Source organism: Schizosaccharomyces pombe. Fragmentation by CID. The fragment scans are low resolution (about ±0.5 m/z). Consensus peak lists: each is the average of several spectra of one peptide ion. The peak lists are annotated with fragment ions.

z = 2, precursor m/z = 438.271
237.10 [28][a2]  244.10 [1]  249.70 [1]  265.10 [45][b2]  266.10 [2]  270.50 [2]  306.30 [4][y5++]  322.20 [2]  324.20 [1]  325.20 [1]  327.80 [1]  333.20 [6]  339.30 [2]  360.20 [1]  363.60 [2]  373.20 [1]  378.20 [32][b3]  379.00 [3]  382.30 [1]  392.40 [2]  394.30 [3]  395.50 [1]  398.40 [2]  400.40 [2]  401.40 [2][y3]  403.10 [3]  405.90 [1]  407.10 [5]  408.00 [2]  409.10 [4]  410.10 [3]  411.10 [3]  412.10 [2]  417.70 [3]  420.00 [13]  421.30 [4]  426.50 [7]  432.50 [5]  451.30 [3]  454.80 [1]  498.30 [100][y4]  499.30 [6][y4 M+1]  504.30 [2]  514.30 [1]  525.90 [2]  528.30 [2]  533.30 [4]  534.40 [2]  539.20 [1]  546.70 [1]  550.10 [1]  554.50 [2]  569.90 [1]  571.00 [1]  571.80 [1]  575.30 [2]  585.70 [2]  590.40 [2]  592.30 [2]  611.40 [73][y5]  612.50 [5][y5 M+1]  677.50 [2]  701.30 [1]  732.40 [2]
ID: TYIPLLR (0.90)
Mods: none
Theoretical neutral mass: 874.5276 Da
Matched intensity: 69%
Cleavages seen: 3 of 6
Order not shown by the fragments: T1-Y2, L5-R7